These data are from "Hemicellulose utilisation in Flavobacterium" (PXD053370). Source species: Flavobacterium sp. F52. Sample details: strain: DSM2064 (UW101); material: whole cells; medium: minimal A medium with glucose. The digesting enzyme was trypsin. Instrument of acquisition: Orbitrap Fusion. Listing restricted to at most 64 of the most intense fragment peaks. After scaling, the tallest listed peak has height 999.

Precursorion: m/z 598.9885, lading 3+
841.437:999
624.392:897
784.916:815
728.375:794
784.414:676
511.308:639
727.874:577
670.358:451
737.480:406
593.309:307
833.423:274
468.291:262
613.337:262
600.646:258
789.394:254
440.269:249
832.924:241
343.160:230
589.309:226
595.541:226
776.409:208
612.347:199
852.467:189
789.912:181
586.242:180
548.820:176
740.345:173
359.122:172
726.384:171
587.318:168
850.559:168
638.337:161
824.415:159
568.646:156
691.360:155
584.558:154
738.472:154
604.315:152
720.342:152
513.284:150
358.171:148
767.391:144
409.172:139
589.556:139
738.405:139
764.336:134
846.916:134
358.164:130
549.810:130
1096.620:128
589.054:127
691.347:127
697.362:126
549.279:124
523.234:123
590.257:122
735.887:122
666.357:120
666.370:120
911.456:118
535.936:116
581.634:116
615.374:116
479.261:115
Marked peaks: [(440.269, "y3"), (511.308, "y4"), (624.392, "y5"), (737.480, "y6"), (850.559, "y7"), (1096.620, "y9"), (548.820, "y9^2"), (613.337, "y10^2"), (670.358, "y11^2"), (727.874, "y12^2"), (784.414, "y13^2"), (841.437, "y14^2"), (832.924, "y14-NH3^2"), (593.309, "precursor-NH3^3"), (343.160, "int(NLD)"), (728.375, "y12^2 M+1"), (784.916, "y13^2 M+1"), (833.423, "y14-NH3^2 M+1")]
Proposed peptide: INLDNEMDLILAHKR, near certain
Calculated monoisotopic mass: 1793.9458 Da | Precursor error: -1.2 ppm | Matched intensity: 54% | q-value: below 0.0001 | Precursor neutral mass: 1793.944 Da